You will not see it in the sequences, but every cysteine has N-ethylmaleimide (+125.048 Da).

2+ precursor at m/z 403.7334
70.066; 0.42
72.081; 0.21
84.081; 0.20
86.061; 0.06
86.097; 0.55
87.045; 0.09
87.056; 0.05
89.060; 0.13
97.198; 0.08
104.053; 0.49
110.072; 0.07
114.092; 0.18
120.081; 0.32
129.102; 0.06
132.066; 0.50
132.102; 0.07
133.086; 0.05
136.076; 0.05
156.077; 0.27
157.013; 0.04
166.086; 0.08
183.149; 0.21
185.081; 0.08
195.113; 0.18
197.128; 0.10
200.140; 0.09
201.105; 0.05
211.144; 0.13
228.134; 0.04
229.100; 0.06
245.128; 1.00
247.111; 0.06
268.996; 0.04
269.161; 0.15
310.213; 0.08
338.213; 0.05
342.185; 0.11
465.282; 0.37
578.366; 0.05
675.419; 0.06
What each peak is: 70.066 is P immonium, 72.081 is V immonium, 86.097 is L/I immonium, 104.053 is M immonium, 110.072 is H immonium, 156.077 is y1, 183.149 is int(PI-28), 197.128 is int(PV), 201.105 is a2, 211.144 is int(PI), 229.100 is b2, 269.161 is y2, 310.213 is int(IPV), 338.213 is y6^2, 342.185 is b3, 465.282 is y4, 578.366 is y5, 675.419 is y6
Top candidate: MPIPVIH - 0.95
PTMs: none
Elemental formula: C38H63N9O8S
Monoisotopic mass: 805.4520 Da
Error: +0.3 ppm
Explained intensity: 50%
Cleavages seen: 5 of 6
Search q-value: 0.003
Protein: Probable fumarate hydratase, mitochondrial (fum-1, O17214)
Position in protein: 79-85
Cleavage: one end was not made by the enzyme
Stretches of unproven order: P4-V5

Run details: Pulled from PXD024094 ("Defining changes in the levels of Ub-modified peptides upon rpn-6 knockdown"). The sample material stems from Caenorhabditis elegans. Digested with trypsin. Fragmentation: HCD; instrument: Q Exactive HF.